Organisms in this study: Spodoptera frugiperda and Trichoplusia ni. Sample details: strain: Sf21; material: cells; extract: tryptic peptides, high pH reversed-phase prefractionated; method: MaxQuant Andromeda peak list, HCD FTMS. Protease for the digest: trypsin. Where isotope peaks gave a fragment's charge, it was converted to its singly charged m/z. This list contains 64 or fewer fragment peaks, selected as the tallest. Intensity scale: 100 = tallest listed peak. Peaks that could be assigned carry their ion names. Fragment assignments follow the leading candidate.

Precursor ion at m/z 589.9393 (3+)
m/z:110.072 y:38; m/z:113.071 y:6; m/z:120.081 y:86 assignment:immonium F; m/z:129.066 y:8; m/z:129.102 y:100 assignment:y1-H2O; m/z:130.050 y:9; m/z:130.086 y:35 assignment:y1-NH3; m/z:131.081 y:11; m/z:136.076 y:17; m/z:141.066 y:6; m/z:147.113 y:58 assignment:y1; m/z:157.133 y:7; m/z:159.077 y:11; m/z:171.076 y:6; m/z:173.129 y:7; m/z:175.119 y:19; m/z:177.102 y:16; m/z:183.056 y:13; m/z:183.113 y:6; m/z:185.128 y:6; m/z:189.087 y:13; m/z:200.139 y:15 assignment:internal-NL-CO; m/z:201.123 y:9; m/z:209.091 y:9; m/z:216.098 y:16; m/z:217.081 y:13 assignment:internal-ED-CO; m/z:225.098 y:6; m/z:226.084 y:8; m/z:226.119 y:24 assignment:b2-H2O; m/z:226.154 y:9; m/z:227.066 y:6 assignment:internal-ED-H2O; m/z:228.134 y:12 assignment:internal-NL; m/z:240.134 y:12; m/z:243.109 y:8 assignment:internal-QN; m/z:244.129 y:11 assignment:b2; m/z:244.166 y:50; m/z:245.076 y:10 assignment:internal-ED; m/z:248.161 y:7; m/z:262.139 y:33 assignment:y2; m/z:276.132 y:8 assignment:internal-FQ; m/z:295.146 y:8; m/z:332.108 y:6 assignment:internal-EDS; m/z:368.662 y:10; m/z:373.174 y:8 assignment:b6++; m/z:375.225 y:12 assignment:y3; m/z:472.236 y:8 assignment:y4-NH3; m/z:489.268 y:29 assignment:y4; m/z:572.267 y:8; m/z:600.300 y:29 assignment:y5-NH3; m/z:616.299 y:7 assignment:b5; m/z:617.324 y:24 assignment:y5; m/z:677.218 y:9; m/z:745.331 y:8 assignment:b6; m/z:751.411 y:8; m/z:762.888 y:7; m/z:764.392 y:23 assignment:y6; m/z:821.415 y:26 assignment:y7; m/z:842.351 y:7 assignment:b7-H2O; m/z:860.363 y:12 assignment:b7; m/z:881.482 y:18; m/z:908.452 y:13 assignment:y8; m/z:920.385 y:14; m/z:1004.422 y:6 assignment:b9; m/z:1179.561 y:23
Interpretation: DKKEDEDSGFQNLDK
Estimated probability: 99%
PTMs: none
Theoretical neutral mass: 1766.7959 Da
Cleavages seen: 11 of 14
Neutral mass: 1766.796 Da